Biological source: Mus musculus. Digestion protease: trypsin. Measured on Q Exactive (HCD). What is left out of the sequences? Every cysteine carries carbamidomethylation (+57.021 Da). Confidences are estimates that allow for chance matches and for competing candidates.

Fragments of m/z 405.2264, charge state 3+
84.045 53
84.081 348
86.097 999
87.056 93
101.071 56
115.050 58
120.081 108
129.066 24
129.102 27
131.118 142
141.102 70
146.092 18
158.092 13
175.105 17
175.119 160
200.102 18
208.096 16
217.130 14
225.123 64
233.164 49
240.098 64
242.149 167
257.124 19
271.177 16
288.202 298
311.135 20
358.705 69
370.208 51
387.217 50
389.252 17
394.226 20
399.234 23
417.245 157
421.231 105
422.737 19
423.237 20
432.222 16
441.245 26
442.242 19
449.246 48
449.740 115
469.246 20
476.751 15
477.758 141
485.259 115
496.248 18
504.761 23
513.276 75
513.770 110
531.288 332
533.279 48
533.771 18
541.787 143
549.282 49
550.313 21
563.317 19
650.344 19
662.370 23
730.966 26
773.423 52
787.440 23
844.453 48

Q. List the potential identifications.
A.
1. IQQAK[+114.0429]NEIR	very high

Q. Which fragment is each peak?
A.
immonium E-H2O 84.045
immonium L/I 86.097
immonium N 87.056
immonium Q 101.071
y1-NH3 158.092
y1 175.119
int. QA 200.102
b2-NH3 225.123
b2 242.149
int. QQ 257.124
y2-NH3 271.177
y2 288.202
b3 370.208
y5++ 387.217
y3-H2O 399.234
y3 417.245
y6++ 422.737
b4-H2O 423.237
b4 441.245
int. QAK[+114.0429] 442.242
y7-H2O++ 477.758
y4-H2O 513.276
y4 531.288
y8-H2O++ 541.787
y5 773.423

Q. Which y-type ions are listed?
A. y1, y2, y3, y4, y5 and y6.